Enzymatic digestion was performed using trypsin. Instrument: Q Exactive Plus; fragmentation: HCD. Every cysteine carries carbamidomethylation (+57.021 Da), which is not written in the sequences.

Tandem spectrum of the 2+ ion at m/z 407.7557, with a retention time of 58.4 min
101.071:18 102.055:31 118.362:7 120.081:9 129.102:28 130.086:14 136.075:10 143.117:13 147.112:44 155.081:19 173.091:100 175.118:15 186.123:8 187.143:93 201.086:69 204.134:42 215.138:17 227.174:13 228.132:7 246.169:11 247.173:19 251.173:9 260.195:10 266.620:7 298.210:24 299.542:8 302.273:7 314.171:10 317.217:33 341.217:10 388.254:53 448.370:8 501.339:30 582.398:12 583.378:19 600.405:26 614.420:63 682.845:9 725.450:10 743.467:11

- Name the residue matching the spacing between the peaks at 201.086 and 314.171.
  The observed gap, 113.085, agrees with the residue mass of leucine or isoleucine (L/I), 113.084.

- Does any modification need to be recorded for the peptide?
  No, none.

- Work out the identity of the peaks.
  147.11 is y1+, 204.13 is y2+, 317.22 is y3+, 388.25 is y4+, 501.34 is y5+, 251.17 is y5++, 614.42 is y6+, 743.47 is y7+, 201.09 is b2+, 314.17 is b3+, 129.10 is y1-H2O+, 130.09 is y1-NH3+, 186.12 is y2-H2O+, 725.45 is y7-H2O+, 173.09 is a2+, 227.17 is int. LL, 298.21 is int. LLA, 102.06 is imm E

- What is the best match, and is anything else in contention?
  AELLALGK (0.99)

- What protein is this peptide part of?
  CDK5RAP3-like protein (AXG93_1520s1330, A0A176VGC1), residues 182 to 189.

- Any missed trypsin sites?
  No missed sites.

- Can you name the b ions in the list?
  b2 and b3.